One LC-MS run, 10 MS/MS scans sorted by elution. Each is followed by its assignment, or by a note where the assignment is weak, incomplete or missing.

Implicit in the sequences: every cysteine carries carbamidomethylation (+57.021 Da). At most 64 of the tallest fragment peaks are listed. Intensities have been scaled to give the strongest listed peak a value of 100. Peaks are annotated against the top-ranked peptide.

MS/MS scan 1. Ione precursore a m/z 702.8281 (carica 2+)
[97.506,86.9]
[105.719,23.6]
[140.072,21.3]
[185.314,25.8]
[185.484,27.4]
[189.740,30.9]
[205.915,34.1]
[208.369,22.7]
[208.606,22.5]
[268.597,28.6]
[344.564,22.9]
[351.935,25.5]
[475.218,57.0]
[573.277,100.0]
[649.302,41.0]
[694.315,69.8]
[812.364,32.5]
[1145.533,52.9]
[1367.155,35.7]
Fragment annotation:
* 649.302 = y5
* 812.364 = y6
* 475.218 = y7(2+)
* 1145.533 = y9
* 573.277 = y9(2+)
* 694.315 = parent-NH3(2+)
Leading candidate: QMPVHYGCKER
Confidence in the match: 0.90
PTMs: only the fixed ones | Precursor mass error: -1.5 ppm | Cleavages seen: 4 of 10

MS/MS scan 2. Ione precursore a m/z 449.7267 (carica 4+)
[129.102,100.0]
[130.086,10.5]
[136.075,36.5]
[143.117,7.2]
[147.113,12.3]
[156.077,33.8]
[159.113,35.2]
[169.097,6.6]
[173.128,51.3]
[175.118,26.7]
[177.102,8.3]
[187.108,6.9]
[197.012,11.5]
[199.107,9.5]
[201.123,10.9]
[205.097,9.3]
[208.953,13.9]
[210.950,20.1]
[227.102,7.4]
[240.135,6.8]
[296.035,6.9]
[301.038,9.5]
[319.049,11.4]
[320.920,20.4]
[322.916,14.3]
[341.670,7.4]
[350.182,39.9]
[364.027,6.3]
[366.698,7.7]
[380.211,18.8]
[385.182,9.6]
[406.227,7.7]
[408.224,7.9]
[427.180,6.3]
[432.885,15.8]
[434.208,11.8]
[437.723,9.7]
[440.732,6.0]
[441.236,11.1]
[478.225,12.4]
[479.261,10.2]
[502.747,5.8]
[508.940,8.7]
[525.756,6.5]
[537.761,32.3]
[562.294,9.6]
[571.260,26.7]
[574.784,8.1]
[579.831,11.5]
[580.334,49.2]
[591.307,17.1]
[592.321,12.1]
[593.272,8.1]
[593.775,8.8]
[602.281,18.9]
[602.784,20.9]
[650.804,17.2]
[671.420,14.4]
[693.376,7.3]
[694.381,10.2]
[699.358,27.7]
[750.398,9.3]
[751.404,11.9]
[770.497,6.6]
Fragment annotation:
* 175.118 = y1
* 380.211 = y6(2+)
* 437.723 = y7(2+)
* 537.761 = y9(2+)
* 602.281 = y10(2+)
* 650.804 = y11(2+)
* 434.208 = y11(3+)
* 593.272 = y10-H2O(2+)
* 593.775 = y10-NH3(2+)
* 240.135 = b2-NH3
* 408.224 = b4-NH3
* 479.261 = b5-NH3
* 602.784 = y10(2+)+i
Leading candidate: QKAPAPEAEDEEVARR
Confidence in the match: 0.90
PTMs: none | Precursor mass error: -4.6 ppm | Cleavages seen: 6 of 15

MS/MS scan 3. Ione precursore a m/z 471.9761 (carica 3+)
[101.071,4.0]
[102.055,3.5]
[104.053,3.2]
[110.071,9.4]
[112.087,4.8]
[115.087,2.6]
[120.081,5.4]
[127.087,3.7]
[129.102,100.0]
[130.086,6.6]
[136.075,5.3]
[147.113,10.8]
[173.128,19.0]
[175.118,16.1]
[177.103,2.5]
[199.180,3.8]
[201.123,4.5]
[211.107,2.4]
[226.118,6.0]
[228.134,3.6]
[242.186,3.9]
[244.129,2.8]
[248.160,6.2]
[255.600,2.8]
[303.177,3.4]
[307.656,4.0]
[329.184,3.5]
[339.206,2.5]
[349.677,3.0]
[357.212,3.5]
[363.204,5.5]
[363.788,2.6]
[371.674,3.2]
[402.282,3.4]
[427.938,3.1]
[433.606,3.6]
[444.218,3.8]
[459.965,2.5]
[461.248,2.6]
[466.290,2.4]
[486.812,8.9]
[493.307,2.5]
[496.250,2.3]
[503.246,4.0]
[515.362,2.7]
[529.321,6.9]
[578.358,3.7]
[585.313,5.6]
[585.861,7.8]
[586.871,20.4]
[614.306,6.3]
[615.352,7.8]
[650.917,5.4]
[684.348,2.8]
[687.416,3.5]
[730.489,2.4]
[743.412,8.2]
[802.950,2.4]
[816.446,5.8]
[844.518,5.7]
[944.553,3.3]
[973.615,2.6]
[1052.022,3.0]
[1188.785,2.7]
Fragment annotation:
* 147.113 = y1
* 248.160 = y2
* 844.518 = y7
* 486.812 = y8(2+)
* 586.871 = y10(2+)
* 650.917 = y11(2+)
* 242.186 = b2
* 129.102 = y1-H2O
* 130.086 = y1-NH3
* 578.358 = y10-NH3(2+)
* 101.071 = imm(Q)
Leading candidate: LKSIKNIQKITK
Confidence in the match: 0.99
PTMs: none | Precursor mass error: -1.0 ppm | Cleavages seen: 6 of 11

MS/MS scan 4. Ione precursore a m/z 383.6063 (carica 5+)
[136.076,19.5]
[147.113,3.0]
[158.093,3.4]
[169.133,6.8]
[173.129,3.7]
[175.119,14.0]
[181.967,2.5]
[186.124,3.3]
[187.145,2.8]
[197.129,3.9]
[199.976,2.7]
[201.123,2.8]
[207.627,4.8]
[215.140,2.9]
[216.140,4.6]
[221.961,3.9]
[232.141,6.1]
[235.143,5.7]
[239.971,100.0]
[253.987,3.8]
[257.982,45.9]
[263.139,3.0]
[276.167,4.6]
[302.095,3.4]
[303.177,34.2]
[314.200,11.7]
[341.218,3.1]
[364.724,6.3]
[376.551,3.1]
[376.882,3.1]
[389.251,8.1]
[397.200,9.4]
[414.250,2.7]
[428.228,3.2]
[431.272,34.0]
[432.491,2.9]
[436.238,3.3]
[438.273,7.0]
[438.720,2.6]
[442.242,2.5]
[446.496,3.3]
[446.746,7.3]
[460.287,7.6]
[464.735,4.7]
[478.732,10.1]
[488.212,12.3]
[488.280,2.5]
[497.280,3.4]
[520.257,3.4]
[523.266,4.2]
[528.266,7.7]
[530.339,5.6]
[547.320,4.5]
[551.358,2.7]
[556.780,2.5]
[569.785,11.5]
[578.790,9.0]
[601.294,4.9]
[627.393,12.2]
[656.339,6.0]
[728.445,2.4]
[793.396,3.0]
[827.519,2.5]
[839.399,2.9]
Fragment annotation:
* 175.119 = y1
* 232.141 = y2
* 303.177 = y3
* 431.272 = y4
* 216.140 = y4(2+)
* 530.339 = y5
* 627.393 = y6
* 314.200 = y6(2+)
* 728.445 = y7
* 364.724 = y7(2+)
* 376.551 = y10(3+)
* 158.093 = y1-NH3
* 414.250 = y4-NH3
* 207.627 = y4-NH3(2+)
* 136.076 = imm(Y)
* 376.882 = y10(3+)+i
Leading candidate: MGGGKGAIDHYVTPVKAGR
Confidence in the match: 0.99
PTMs: none | Precursor mass error: +0.5 ppm | Cleavages seen: 8 of 18

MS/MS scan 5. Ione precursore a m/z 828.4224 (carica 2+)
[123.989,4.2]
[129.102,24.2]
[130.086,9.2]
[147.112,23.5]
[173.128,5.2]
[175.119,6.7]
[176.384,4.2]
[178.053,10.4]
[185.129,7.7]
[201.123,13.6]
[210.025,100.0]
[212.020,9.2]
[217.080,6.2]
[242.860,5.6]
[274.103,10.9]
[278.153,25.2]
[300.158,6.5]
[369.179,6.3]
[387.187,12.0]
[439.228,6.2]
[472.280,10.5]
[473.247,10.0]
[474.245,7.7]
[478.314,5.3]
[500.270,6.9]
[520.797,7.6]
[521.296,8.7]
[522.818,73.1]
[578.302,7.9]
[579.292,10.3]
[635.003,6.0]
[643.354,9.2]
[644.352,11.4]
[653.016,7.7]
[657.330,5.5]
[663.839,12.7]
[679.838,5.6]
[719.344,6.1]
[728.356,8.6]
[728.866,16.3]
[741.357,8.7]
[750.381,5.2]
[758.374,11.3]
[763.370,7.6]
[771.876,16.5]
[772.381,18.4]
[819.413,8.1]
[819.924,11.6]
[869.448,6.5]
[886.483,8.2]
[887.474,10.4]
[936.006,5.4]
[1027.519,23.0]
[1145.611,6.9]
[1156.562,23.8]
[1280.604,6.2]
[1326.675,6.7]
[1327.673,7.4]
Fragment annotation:
* 147.112 = y1
* 278.153 = y2
* 578.302 = y5
* 741.357 = y6
* 869.448 = y7
* 1027.519 = y9
* 1156.562 = y10
* 1326.675 = y12
* 663.839 = y12(2+)
* 728.356 = y13(2+)
* 771.876 = y14(2+)
* 201.123 = b2
* 387.187 = b4
* 500.270 = b5
* 129.102 = y1-H2O
* 130.086 = y1-NH3
* 763.370 = y14-NH3(2+)
* 369.179 = b4-H2O
* 173.128 = a2
* 819.413 = parent-H2O(2+)
* 274.103 = internal SEG
* 300.158 = internal EGL
* 772.381 = y14(2+)+i
* 1327.673 = y12+i
Leading candidate: LSEGLEGTKYSNVMK
Confidence in the match: 0.99
PTMs: none | Precursor mass error: +4.0 ppm | Cleavages seen: 11 of 14

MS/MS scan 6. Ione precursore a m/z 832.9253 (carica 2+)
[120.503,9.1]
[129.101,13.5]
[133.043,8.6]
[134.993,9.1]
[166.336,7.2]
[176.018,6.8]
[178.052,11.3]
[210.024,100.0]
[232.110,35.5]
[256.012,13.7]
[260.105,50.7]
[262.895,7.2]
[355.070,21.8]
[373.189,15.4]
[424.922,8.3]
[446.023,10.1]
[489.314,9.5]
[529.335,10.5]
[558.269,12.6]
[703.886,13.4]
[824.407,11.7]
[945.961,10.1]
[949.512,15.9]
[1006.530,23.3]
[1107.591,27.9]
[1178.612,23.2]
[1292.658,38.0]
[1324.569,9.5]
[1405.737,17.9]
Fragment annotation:
* 489.314 = y4
* 949.512 = y8
* 1006.530 = y9
* 1107.591 = y10
* 1178.612 = y11
* 1292.658 = y12
* 1405.737 = y13
* 260.105 = b2
* 373.189 = b3
* 558.269 = b5
* 129.101 = y1-H2O
* 133.043 = a1
* 232.110 = a2
* 824.407 = parent-NH3(2+)
Leading candidate: CVINATGPFTDSVRK
Confidence in the match: 0.99
PTMs: only the fixed ones | Precursor mass error: +0.5 ppm | Cleavages seen: 7 of 14

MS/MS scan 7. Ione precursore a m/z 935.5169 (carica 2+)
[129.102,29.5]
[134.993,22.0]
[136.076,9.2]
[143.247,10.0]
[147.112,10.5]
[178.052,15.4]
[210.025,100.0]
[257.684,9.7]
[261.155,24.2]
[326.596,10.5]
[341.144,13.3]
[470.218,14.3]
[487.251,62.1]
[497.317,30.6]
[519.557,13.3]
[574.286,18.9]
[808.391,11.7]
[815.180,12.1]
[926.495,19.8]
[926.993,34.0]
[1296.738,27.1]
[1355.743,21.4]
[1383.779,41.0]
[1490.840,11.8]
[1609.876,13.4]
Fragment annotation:
* 147.112 = y1
* 261.155 = y2
* 487.251 = y4
* 574.286 = y5
* 808.391 = y7
* 497.317 = b4
* 1296.738 = b12
* 1383.779 = b13
* 1609.876 = b15
* 129.102 = y1-H2O
* 470.218 = y4-NH3
* 926.495 = parent-H2O(2+)
* 926.993 = parent-NH3(2+)
* 341.144 = internal PEN
* 136.076 = imm(Y)
Leading candidate: NRLLPQGLAVYASPENK
Confidence in the match: 0.90
PTMs: none | Precursor mass error: +4.5 ppm | Cleavages seen: 6 of 16

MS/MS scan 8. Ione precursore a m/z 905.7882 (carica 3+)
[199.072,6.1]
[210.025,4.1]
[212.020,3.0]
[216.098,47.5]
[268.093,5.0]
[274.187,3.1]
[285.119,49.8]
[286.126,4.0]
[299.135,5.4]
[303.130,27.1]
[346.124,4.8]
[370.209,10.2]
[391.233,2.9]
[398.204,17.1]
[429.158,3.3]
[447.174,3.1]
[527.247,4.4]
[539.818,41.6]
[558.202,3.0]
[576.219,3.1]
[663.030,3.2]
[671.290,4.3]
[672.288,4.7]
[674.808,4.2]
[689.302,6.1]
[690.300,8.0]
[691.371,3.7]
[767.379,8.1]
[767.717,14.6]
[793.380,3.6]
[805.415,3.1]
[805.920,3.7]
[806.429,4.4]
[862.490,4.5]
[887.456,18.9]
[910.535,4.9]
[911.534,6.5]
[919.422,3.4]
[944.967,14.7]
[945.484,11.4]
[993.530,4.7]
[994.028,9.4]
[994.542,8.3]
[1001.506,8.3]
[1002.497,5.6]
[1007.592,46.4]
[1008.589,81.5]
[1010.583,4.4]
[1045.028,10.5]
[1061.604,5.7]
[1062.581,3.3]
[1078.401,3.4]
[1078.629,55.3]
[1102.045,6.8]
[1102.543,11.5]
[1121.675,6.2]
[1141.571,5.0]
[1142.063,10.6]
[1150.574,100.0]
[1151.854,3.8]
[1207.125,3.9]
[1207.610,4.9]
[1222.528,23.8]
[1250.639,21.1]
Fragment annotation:
* 1078.629 = y9
* 539.818 = y9(2+)
* 691.371 = y12(2+)
* 805.920 = y14(2+)
* 887.456 = y15(2+)
* 944.967 = y16(2+)
* 1001.506 = y17(2+)
* 1045.028 = y18(2+)
* 1102.045 = y19(2+)
* 1150.574 = y20(2+)
* 1207.125 = y21(2+)
* 1250.639 = y22(2+)
* 216.098 = b2
* 303.130 = b3
* 1061.604 = y9-NH3
* 1141.571 = y20-H2O(2+)
* 1142.063 = y20-NH3(2+)
* 199.072 = b2-NH3
* 285.119 = b3-H2O
* 398.204 = b4-H2O
* 299.135 = internal PNS
* 527.247 = internal PNSLD
* 806.429 = y14(2+)+i
* 1102.543 = y19(2+)+i
Leading candidate: SQSLPNSLDYTQTSDPGRHVMLLR
Confidence in the match: 0.90
PTMs: none | Precursor mass error: -0.7 ppm | Cleavages seen: 11 of 23
Probable co-eluting peptide: ETSEELLPPPVQTQIK (2+), giving b4 447.174, b6 689.302, y8 910.535, y9 1007.592

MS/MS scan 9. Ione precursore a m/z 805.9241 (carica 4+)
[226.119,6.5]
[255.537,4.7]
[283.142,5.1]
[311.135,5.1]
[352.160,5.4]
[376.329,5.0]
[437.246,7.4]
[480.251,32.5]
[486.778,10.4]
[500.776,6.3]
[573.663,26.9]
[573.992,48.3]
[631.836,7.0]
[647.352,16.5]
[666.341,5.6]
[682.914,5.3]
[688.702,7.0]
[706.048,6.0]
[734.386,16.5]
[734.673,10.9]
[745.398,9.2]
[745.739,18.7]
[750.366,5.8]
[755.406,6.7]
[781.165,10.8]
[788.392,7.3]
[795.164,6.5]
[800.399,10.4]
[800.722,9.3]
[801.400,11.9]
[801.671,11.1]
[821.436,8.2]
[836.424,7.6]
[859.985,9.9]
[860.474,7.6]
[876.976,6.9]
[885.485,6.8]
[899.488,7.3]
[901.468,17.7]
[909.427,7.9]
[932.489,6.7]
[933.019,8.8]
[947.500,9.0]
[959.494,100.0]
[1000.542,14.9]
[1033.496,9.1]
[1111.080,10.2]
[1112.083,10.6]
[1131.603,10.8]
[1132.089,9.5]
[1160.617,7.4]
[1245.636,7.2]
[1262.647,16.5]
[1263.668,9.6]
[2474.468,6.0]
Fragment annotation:
* 647.352 = y5
* 734.386 = y6
* 959.494 = y8
* 480.251 = y8(2+)
* 1111.080 = y19(2+)
* 1160.617 = y20(2+)
* 788.392 = b8
* 901.468 = b9
* 1000.542 = b10
* 500.776 = b10(2+)
* 1131.603 = b21(2+)
* 801.671 = parent-NH3(4+)
* 283.142 = internal PGGA
Leading candidate: TPGGAKEFLVPSREPGKFYSLPQSPQQFK
Confidence in the match: 0.60

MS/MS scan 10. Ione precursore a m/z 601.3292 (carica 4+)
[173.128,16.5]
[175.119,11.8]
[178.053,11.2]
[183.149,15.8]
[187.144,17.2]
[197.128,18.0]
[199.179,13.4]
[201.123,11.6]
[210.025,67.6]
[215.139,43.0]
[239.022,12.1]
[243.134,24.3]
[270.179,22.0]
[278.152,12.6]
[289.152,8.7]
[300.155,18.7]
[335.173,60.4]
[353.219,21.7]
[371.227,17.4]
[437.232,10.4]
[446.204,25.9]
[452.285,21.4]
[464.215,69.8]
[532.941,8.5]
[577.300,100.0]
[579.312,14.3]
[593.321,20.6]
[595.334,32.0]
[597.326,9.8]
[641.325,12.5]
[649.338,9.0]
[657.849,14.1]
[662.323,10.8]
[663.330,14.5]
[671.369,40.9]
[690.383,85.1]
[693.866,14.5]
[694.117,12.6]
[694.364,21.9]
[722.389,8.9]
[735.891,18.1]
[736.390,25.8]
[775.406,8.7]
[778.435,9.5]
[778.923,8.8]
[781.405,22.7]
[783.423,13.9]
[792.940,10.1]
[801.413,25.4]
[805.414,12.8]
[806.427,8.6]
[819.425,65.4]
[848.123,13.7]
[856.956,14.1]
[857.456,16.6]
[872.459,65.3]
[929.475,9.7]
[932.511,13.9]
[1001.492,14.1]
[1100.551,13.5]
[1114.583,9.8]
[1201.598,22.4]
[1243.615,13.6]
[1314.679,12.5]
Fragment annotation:
* 278.152 = y2
* 335.173 = y3
* 464.215 = y4
* 577.300 = y5
* 289.152 = y5(2+)
* 690.383 = y6
* 819.425 = y7
* 932.511 = y8
* 270.179 = b3
* 371.227 = b4
* 671.369 = b13(2+)
* 735.891 = b14(2+)
* 856.956 = b16(2+)
* 446.204 = y4-H2O
* 801.413 = y7-H2O
* 1114.583 = y20-H2O(2+)
* 353.219 = b4-H2O
* 452.285 = b5-H2O
* 783.423 = b15-H2O(2+)
* 173.128 = internal TV-CO
* 187.144 = internal IT-CO
* 197.128 = internal IT-H2O
* 201.123 = internal TV
* 215.139 = internal IT
* 243.134 = internal EL
* 300.155 = internal IEG
* 736.390 = b14(2+)+i
* 857.456 = b16(2+)+i
Leading candidate: GVITVKDGKTLNDELEIIEGMK
Confidence in the match: 0.90
PTMs: none | Precursor mass error: +4.3 ppm | Cleavages seen: 10 of 21
Probable co-eluting peptide: RVPQNWFPIFNPER (3+), giving y1 175.119, y5 662.323, y6 775.406, b6 781.405, y7 872.459

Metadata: Species listed for the study: Homo sapiens and Mus musculus. Enzyme: trypsin. Acquisition was done on Q Exactive.